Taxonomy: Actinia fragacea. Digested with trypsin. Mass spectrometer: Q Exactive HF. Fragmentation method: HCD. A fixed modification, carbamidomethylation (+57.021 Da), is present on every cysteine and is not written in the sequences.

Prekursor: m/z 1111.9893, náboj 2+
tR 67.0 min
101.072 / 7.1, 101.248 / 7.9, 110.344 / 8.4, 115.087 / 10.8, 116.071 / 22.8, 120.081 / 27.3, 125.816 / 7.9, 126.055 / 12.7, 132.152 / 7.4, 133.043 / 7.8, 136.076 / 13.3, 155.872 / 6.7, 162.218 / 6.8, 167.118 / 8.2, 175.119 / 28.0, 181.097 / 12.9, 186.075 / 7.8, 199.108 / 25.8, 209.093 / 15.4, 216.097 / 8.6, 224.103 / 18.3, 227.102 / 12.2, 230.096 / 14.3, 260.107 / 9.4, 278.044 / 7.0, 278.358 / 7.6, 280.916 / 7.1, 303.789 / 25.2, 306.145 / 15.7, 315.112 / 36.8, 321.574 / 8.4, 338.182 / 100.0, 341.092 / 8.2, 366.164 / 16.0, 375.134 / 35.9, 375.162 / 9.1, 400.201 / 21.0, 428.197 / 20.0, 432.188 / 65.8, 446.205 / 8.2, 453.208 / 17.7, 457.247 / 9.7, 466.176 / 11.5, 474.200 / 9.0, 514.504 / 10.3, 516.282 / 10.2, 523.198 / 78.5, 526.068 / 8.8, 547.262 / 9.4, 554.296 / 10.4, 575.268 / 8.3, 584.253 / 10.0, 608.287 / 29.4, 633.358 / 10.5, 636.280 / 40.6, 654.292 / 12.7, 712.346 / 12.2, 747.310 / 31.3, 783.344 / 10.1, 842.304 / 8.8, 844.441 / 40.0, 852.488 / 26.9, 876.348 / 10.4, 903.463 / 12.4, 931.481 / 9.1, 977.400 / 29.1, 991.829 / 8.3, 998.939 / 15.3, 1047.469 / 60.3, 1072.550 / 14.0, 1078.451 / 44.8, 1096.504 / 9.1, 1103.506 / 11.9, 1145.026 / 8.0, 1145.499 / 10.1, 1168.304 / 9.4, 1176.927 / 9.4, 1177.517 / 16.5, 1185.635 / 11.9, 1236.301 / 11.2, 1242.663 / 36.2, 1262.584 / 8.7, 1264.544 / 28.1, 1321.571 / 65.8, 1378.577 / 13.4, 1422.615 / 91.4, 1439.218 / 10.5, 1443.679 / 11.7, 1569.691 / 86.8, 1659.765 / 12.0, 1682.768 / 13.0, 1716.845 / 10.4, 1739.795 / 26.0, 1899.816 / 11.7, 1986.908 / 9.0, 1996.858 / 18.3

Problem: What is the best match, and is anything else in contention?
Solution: EPPCGLFTGSVTTEYMDYR, probability 0.99

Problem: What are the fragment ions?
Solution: y2 = 338.182, y12 = 1422.615, y13 = 1569.691, b5-H2O = 523.198, y11 = 1321.571, y18^2 = 1047.469, y8 = 1078.451, b6-H2O = 636.280, internal PCG = 315.112, y5 = 747.310, y7 = 977.400, y10 = 1264.544, y1 = 175.119, Imm-F = 120.081, y15 = 1739.795, a2 = 199.108, internal PCGL = 428.197, y17 = 1996.858, y3 = 453.208, y9 = 1177.517, b3-H2O = 306.145, b2-H2O = 209.093, y17^2 = 998.939, Imm-Y = 136.076, y14 = 1682.768, b6 = 654.292, b2 = 227.102, y16 = 1899.816, b4-H2O = 466.176, y6 = 876.348, b7-H2O = 783.344, y4 = 584.253, Imm-C(cam) = 133.043

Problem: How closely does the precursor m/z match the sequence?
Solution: That is an error of -0.9 ppm, since the calculated m/z is 1111.9903.